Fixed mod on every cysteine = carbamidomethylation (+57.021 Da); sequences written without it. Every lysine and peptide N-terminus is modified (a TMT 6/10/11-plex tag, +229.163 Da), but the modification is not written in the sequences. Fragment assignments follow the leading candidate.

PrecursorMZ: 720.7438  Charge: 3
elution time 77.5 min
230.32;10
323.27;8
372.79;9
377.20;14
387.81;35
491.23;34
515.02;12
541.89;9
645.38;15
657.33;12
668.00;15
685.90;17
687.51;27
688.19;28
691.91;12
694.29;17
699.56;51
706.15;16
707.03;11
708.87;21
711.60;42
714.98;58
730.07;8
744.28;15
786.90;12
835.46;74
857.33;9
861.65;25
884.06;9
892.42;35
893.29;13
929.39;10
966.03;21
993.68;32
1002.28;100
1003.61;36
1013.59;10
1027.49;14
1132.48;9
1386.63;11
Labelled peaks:
645.38: y3
387.81: y4 2+
1132.48: y8
708.87: y11 2+
786.90: y13 2+
835.46: y14 2+
892.42: y15 2+
377.20: b1
491.23: b2
744.28: b5
929.39: b7
515.02: b8 2+
1386.63: b12
694.29: b12 2+
993.68: b15 2+
323.27: y3 2+ or b4 2+
714.98: precursor-H2O 3+
Best hit: FNPGVGQVAATDEIKR, almost certain, 99%
Modified residues: only the fixed ones
Error: -0.4 ppm
Intensity explained: 45%
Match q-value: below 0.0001
Source protein: E3 ubiquitin-protein ligase UBR2 (Ubr2, Q6WKZ8)
Position in protein: 765-780
Order not shown by the fragments: G4-V5, G6-Q7, A9-D12, I14-K15

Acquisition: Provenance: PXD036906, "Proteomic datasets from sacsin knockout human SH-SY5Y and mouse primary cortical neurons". Taxon: Mus musculus. Proteolysis: trypsin. How were the ions fragmented? By CID. Expect fragment mass errors of up to 0.5 m/z.